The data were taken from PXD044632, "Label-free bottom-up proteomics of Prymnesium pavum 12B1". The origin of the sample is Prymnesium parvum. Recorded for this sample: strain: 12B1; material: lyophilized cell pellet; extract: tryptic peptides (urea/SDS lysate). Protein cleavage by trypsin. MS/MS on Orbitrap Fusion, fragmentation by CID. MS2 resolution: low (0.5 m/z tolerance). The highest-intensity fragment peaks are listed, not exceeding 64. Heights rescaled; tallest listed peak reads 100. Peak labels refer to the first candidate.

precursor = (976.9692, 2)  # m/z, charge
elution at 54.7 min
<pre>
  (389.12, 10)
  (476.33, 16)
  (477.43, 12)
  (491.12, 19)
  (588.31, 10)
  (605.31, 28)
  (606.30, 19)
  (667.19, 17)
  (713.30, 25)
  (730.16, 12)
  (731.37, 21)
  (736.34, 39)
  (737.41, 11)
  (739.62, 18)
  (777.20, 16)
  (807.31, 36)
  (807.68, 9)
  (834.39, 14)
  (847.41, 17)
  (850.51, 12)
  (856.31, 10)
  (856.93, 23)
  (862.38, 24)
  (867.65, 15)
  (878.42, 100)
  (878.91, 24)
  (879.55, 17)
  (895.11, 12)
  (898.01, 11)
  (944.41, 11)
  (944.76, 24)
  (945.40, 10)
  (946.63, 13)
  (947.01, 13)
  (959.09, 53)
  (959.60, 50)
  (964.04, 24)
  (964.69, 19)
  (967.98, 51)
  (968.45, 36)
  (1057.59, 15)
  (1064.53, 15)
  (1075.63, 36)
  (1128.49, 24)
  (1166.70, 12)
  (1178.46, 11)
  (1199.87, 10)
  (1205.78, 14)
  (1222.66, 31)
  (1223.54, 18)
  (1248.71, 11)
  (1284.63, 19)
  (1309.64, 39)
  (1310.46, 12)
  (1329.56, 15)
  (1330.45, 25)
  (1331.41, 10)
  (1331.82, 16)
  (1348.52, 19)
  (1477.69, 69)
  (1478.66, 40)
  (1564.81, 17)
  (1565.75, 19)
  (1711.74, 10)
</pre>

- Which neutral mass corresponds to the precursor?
  Take the m/z, subtract 1.00728, multiply what remains by 2, and you get 1951.924 Da.

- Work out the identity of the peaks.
  389.12 b3
476.33 b4
588.31 y6-NH3
605.31 y6
713.30 b7-H2O
731.37 b7
736.34 y7
737.41 y7 isotope
739.62 y16++
807.31 y8
856.31 y18++
878.42 y9
967.98 parent-H2O++
1064.53 y11
1075.63 b11
1128.49 b12-H2O
1222.66 y13
1223.54 y13 isotope
1309.64 y14
1310.46 y14 isotope
1348.52 b14
1477.69 y16
1478.66 y16 isotope
1564.81 y17
1565.75 y17 isotope
1711.74 y18

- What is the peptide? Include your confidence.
  LQM(ox)SPASGTSVAAMNSGTVK [very strong, 99%]

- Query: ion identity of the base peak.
  m/z 878.42 = y9; the last 9 residues (AAMNSGTVK), charge 1+.

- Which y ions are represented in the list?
  y6, y7, y8, y9, y11, y13, y14, y16, y17 and y18.